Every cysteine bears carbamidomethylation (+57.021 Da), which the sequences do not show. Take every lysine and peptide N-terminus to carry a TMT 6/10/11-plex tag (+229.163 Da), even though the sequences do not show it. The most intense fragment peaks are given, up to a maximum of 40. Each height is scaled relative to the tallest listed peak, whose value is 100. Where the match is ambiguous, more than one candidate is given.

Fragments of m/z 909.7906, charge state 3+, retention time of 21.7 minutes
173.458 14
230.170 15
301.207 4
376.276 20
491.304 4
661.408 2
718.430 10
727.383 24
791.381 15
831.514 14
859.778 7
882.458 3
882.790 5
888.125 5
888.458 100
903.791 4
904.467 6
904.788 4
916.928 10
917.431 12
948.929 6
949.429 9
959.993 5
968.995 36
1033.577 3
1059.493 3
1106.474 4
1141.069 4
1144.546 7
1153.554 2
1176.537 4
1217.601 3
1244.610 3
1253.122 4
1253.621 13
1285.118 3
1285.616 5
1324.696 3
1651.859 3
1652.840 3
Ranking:
1) AM[Oxidation]EVDERPTEQYSDIGGLDK | 0.99
PTMs: oxidation on M2
Precursor mass error: +0.9 ppm
Explained intensity: 72%
Cleavages seen: 10 of 19
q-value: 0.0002
Species: Homo sapiens
Fragment matches:
376.28	y1 +K
491.30	y2 +D
661.41	y4 +GL
718.43	y5 +G
831.51	y6 +I
1033.58	y8 +SD
1324.70	y10 +QY
904.47	y14++
969.00	y15++ +E
301.21	b1 +A
791.38	b5
948.93	b14++
1176.54	b19++
959.99	y15-H2O++
727.38	b5-CH4SO
1059.49	b7-NH3
888.46	parent-CH4SO+++
903.79	parent-H2O+++
230.17	tag ion
949.43	b14++ isotope

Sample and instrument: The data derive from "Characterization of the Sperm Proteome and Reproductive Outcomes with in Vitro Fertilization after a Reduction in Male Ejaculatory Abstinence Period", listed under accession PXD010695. This sample is of Homo sapiens origin. Experimental condition: material: sperm from semen; clinical group: normal. Protein digestion was performed with trypsin. Fragmentation was carried out by HCD, with Orbitrap Fusion as the instrument.